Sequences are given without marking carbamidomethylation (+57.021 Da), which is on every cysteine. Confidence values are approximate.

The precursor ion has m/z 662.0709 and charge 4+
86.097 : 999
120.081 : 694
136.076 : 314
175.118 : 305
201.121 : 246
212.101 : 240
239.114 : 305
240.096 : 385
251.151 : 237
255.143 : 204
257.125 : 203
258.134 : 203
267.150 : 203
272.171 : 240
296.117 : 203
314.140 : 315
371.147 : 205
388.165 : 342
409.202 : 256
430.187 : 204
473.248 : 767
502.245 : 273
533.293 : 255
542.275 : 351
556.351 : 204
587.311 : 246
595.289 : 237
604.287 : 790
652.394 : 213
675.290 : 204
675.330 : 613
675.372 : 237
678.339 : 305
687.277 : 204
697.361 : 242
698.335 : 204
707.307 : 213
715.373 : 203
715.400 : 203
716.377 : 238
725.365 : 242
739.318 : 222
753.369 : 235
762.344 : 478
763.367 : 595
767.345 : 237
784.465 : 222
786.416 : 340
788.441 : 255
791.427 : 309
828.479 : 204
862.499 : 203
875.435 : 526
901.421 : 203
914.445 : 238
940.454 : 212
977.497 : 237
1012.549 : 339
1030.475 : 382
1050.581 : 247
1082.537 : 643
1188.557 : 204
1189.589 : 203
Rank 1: QQLPTFLQQMQNPDTLSAMSNPR, probable, 90%
Modified residues: none
Chemical formula: C112H181N33O37S2
Calculated monoisotopic mass: 2644.2738 Da
Share of listed intensity explained: 40%
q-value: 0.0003
Source protein: Ubiquilin-1 (UBQLN1, Q9UMX0)
Residues: 436-458
Interpreted peaks: 175.12: y1, 272.17: y2, 473.25: y4, 604.29: y5, 675.33: y6, 762.34: y7, 875.44: y8, 1188.56: y11, 257.13: b2, 715.37: b6, 255.14: y2-NH3, 1030.48: y18-H2O^2, 239.11: b2-H2O, 240.10: b2-NH3, 697.36: b6-H2O, 388.17: int. QQM, 86.10: L/I immonium, 120.08: F immonium

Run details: Sample source (organism): Homo sapiens. Shotgun proteome profiling of a human induced pluripotent stem cell line using a long monolithic silica C18 column without prefractionation. Replicate injections were measured to build a protein database; no experimental comparison is designed. Sample details: material: induced pluripotent stem cells; strain: 32R1-P32. Peptides were generated by digestion with trypsin. Tandem mass spectra were obtained on TripleTOF 5600.